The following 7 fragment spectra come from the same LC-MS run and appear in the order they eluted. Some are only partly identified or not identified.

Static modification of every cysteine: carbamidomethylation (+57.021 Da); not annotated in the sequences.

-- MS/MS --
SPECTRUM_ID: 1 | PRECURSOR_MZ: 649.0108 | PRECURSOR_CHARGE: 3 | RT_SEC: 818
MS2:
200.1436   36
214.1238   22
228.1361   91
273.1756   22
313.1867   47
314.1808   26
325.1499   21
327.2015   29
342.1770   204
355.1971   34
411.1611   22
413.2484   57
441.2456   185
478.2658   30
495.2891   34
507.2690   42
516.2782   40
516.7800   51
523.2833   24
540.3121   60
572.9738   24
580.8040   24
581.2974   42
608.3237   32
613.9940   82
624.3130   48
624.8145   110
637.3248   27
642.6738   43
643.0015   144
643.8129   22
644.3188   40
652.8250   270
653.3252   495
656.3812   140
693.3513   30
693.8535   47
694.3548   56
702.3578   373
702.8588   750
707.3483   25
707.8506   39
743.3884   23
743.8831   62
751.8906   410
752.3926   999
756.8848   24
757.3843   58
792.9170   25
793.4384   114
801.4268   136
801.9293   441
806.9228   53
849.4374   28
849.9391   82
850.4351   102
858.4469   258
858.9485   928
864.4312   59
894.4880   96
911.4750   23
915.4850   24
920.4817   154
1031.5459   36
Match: unknown
Part of the spectrum fits: NLNVVVGSEHTHGAQKPR [z=3] - b2 228.1361, b3 342.1770, b4 441.2456, b5 540.3121, y6 656.3812, y7 793.4384, y8 894.4880, y9 1031.5459

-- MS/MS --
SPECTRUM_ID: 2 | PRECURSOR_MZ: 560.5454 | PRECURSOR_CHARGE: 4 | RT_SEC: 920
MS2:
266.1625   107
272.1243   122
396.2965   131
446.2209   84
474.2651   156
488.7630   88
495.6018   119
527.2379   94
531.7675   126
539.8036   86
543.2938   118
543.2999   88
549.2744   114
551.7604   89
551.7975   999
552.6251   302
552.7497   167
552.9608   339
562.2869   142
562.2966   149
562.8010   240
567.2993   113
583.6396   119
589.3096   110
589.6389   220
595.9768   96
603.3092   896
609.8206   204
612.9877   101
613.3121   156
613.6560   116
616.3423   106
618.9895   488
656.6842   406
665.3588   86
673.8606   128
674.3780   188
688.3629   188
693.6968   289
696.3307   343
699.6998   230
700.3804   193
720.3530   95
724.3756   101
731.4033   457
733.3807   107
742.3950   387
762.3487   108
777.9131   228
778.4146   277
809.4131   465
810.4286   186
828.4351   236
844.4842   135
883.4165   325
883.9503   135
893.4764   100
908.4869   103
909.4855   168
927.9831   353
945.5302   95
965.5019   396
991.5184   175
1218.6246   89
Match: no peptide assigned

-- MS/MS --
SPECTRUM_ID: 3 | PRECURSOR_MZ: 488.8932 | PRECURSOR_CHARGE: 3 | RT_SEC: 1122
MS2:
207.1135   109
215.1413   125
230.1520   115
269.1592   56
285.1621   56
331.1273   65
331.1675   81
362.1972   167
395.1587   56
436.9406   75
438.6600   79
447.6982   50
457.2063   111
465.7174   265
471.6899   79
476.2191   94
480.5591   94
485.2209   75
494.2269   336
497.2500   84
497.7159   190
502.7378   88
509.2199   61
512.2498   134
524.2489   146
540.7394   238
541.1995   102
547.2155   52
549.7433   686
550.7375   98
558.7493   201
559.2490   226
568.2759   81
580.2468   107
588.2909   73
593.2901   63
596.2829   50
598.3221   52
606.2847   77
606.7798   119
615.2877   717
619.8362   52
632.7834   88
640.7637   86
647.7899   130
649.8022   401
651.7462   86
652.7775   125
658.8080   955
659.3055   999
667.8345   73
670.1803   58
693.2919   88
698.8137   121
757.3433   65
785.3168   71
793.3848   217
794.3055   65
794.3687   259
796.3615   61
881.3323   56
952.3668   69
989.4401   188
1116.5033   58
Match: FSIEGHTDNTGSAK isolated at M+1 (prob. 50%)
Identified fragments:
mz,ion
659.3055,y13++ M+1
658.8080,y13++
615.2877,y12++
549.7433,y11-H2O++
649.8022,y13-H2O++
494.2269,y10++
465.7174,y9++
559.2490,y11++ M+1
558.7493,y11++
362.1972,y4
606.7798,y12-NH3++
457.2063,y9-NH3++
207.1135,a2
580.2468,b11++
606.2847,y12-H2O++
485.2209,y10-H2O++
331.1273,int TDN
1116.5033,y11

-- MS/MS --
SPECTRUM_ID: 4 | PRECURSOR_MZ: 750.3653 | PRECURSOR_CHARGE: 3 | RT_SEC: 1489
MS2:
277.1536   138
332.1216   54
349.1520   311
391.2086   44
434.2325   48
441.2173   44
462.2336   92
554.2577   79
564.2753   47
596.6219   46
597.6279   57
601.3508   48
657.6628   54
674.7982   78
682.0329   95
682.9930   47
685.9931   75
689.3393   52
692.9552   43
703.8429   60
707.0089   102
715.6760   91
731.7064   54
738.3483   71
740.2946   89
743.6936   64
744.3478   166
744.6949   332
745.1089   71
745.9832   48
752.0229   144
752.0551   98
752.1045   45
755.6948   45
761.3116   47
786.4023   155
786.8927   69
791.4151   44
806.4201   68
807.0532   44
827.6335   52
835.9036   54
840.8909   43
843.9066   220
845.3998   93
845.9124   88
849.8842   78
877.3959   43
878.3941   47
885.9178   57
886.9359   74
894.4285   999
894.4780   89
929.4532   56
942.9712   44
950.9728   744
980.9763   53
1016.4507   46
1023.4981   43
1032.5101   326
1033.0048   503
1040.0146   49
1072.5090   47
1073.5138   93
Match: unidentified

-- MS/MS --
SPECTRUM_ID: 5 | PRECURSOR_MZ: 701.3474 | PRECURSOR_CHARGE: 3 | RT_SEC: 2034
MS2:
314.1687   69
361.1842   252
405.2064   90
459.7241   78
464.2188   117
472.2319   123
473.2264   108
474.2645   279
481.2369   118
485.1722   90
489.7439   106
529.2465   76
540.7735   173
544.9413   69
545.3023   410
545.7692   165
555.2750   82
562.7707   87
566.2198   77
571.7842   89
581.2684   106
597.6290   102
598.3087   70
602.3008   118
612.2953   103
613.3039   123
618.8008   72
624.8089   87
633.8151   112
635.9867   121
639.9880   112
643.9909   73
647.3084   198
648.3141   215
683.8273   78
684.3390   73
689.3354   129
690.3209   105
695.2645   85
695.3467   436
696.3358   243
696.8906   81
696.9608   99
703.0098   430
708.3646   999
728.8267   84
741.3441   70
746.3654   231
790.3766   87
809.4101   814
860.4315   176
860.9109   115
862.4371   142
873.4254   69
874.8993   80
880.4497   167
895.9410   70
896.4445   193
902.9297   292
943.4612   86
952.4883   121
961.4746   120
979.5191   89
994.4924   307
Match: unidentified

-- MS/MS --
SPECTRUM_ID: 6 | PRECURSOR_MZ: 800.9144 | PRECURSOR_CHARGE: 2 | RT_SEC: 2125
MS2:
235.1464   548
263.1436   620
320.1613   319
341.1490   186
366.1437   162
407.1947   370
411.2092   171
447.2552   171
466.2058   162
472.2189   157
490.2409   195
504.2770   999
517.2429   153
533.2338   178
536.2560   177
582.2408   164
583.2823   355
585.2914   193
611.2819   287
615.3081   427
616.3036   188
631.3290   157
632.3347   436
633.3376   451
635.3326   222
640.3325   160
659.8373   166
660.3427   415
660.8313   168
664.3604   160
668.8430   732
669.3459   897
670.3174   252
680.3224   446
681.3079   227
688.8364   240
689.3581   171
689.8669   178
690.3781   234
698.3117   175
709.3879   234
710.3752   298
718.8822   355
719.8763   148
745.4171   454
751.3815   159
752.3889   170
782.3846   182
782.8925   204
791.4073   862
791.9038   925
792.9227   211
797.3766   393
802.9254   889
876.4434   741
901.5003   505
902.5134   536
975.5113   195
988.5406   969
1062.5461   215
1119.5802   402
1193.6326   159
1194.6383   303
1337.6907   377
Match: no reliable match
Part of the spectrum fits: YVGSGFSVGLQGSVNK [z=2] - b3 320.1613, b4 407.1947, y4 447.2552, y5 504.2770, b6 611.2819, y6 632.3347, b7 698.3117, y7 745.4171, y10 988.5406

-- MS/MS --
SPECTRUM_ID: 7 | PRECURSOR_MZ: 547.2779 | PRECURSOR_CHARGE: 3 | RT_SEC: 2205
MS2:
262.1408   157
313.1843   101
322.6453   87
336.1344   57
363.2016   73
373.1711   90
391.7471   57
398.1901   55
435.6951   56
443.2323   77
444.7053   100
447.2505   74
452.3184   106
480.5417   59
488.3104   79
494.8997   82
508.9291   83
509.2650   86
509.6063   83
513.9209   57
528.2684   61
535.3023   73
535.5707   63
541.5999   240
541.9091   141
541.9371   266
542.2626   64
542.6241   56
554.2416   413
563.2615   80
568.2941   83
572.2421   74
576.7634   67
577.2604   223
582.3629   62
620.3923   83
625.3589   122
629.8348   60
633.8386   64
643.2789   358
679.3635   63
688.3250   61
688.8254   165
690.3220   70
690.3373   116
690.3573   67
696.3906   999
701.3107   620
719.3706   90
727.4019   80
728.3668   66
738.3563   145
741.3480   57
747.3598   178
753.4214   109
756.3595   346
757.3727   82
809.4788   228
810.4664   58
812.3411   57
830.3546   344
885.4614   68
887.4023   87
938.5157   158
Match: no confident match
Part of the spectrum fits: KPLIEDIEFYEDK [z=3] - y2 262.1408, y4 554.2416, b6 696.3906, y5 701.3107, b7 809.4788, y6 830.3546, b8 938.5157

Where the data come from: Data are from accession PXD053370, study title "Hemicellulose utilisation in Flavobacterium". The sample material stems from Flavobacterium sp. F52. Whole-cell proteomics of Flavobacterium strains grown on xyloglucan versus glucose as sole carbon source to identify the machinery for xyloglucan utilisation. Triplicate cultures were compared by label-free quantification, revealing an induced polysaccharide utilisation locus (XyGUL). Digestion enzyme: trypsin. MS instrument: Orbitrap Fusion.